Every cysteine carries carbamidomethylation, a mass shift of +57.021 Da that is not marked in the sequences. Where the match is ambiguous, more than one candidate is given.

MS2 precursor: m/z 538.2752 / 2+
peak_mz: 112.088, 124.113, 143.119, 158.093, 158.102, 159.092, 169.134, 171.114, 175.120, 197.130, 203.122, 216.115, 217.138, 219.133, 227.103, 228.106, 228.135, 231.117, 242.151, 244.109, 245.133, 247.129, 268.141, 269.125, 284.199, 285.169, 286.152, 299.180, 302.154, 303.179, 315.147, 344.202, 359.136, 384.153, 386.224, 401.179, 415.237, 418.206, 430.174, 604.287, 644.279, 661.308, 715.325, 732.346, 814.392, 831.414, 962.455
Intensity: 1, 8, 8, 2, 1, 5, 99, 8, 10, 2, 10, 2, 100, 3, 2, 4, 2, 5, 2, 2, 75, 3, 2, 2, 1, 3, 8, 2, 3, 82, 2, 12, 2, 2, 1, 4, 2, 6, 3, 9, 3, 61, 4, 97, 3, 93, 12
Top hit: LMVAGWDQR (secure, 99%)
Mods: none
Mass error: +7.2 ppm
Intensity explained: 82%
Observed mass: 1074.536 Da
Stretches of unproven order: none
Ions assigned: {"Imm-R-NH3": 112.088, "internal VA-CO": 143.119, "y1-NH3": 158.093, "Imm-W": 159.092, "internal VA": 171.114, "y1": 175.120, "internal MV-CO": 203.122, "internal GW-CO": 216.115, "a2": 217.138, "internal VAG": 228.135, "internal MV": 231.117, "internal GW": 244.109, "b2": 245.133, "y2-H2O": 285.169, "y2-NH3": 286.152, "internal MVA": 302.154, "y2": 303.179, "internal AGW": 315.147, "b3": 344.202, "internal GWD": 359.136, "y3-NH3": 401.179, "b4": 415.237, "y3": 418.206, "internal WDQ": 430.174, "y4": 604.287, "y5-NH3": 644.279, "y5": 661.308, "y6-NH3": 715.325, "y6": 732.346, "y7-NH3": 814.392, "y7": 831.414, "y8": 962.455}

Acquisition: The specimen is from Homo sapiens. Fragmentation: HCD.